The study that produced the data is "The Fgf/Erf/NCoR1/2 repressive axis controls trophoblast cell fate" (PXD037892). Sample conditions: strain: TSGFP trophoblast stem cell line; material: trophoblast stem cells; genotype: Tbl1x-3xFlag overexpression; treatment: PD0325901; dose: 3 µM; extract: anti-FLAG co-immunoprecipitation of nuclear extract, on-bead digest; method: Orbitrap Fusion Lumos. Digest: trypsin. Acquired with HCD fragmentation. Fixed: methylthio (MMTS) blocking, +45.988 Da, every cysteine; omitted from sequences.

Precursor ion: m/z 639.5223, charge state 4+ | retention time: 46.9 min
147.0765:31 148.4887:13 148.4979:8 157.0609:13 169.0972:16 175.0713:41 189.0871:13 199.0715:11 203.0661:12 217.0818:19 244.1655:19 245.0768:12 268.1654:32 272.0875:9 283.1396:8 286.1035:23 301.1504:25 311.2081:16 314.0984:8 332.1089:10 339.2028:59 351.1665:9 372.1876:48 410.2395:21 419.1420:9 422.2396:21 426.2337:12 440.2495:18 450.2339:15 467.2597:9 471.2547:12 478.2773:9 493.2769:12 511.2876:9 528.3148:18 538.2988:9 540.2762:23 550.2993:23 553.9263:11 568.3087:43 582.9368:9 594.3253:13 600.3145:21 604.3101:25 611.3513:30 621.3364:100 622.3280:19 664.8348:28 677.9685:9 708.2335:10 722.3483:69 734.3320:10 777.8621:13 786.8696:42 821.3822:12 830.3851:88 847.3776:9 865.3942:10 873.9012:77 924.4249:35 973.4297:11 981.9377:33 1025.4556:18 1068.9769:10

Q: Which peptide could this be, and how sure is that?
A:
1. SSEDSSDTSSEDEEDAKRPQMPK, probability 0.99

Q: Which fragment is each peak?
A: 147.0765 a2, 157.0609 b2-18, 175.0713 b2, 189.0871 int TS, 199.0715 int SE-18, 203.0661 int DS, 217.0818 int SE, 244.1655 y2, 245.0768 int ED, 286.1035 b3-18, 314.0984 int SED-18, 332.1089 int SED, 419.1420 b4, 478.2773 y8^2, 553.9263 y14^3, 582.9368 y15^3, 600.3145 y5, 664.8348 y11^2, 708.2335 b7, 722.3483 y12^2, 777.8621 y13-18^2, 786.8696 y13^2, 821.3822 y14-18^2, 830.3851 y14^2, 865.3942 y15-17^2, 873.9012 y15^2, 924.4249 y16^2, 973.4297 y17-17^2, 981.9377 y17^2, 1025.4556 y18^2, 1068.9769 y19^2

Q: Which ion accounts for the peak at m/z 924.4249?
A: m/z 924.4249 is due to y16^2, that is, the last 16 residues (TSSEDEEDAKRPQMPK), charge 2+.

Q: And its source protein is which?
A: Treacle protein (Tcof1, O08784), residues 989 to 1011.

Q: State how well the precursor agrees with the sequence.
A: By calculation the m/z is 639.5226, which means an error of -0.5 ppm.

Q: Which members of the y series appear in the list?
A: y2, y5, y8, y11, y12, y13, y14, y15, y16, y17, y18 and y19.